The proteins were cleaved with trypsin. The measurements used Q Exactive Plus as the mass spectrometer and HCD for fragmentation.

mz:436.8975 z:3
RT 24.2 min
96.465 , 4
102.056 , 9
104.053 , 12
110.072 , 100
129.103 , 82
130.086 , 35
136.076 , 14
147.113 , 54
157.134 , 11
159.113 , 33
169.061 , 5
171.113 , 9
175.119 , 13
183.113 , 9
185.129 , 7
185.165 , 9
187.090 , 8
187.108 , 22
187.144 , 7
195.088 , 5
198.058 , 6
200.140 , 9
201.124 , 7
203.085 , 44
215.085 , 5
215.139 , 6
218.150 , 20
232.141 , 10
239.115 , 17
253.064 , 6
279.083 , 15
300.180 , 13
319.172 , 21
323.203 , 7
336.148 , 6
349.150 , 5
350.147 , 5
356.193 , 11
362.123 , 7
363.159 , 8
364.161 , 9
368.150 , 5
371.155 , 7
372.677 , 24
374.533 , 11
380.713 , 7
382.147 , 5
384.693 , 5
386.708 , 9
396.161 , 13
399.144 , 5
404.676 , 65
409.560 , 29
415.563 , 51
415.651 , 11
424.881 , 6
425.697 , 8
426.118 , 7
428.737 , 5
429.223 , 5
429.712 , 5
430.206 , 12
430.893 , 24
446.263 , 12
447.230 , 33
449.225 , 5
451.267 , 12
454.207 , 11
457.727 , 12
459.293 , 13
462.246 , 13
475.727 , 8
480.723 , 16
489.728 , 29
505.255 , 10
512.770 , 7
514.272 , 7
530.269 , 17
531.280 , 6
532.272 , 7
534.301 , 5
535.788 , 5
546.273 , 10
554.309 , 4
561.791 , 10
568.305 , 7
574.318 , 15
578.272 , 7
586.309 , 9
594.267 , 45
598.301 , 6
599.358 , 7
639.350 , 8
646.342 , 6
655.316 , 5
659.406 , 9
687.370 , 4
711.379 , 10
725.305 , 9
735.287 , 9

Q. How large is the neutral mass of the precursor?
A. 1307.671 Da, found by subtracting 1.00728 from the m/z and multiplying the difference by 3.

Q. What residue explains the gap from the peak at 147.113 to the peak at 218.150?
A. Gap: 71.037 | Match: alanine (A) | Residue mass: 71.037

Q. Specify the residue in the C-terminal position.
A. Lysine, written K.

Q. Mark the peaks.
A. 104.05 is imm M, 110.07 is imm H, 129.10 is y1-18, 130.09 is y1-17, 147.11 is y1, 200.14 is y2-18, 201.12 is y2-17, 218.15 is y2, 239.12 is b2, 356.19 is y7^2+, 415.56 is precursor-64^3+, 425.70 is b7^2+, 429.71 is y8^2+, 430.89 is precursor-18^3+, 451.27 is b4, 454.21 is b8^2+, 459.29 is y5, 480.72 is b9-18^2+, 489.73 is b9^2+, 534.30 is b5-64, 535.79 is y10^2+, 546.27 is b10^2+, 554.31 is y11-64^2+, 574.32 is y6, 586.31 is y11^2+, 598.30 is b5, 711.38 is y7

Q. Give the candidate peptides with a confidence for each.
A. HTLVM[Oxidation]HDGALAK
Probability: 99%

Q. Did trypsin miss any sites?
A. It has none.

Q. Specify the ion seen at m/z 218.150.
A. What appears at m/z 218.150 is y2, namely the last 2 residues (AK), charge 1+.

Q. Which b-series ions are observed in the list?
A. b2, b4, b5, b7, b8, b9 and b10.

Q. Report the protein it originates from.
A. Dehydrogenase (WBGene00274908, A0A2A6CYG7, Pristionchus pacificus), residues 307 to 318 (shared; other genes: 1).